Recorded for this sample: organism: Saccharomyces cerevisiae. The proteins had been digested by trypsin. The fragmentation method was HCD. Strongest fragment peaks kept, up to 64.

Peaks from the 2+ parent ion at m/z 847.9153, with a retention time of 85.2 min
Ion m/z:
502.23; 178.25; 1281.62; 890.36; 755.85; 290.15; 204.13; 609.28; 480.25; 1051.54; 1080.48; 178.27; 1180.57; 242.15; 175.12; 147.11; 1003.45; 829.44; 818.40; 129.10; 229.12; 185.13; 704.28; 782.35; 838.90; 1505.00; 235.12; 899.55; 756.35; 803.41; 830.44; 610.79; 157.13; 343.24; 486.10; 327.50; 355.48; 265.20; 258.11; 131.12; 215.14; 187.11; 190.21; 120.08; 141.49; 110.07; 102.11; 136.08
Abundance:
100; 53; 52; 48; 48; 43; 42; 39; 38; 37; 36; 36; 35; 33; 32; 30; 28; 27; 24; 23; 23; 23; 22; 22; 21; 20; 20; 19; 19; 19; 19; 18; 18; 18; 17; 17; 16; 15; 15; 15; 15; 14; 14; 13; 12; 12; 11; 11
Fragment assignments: y(11)+ 1281.62; y(13)++ 755.85; y(2)+ 204.13; y(5)+ 609.28; y(4)+ 480.25; y(9)+ 1051.54; y(10)+ 1180.57; y(1)+ 147.11; y(1)-H2O+ 129.10; b(2)+ 185.13; y(14)-H2O++ 782.35; precursor-H2O++ 838.90; a(2)+ 157.13; y(2)-NH3+ 187.11; immonium F 120.08
Ranked matches:
1. LANDTENSLKEFEGK (confidence 0.70)
2. LANDTENSIKEFEGK (confidence 0.30)
These differ only by I and L, which have the same mass.
Observed mass: 1693.816 Da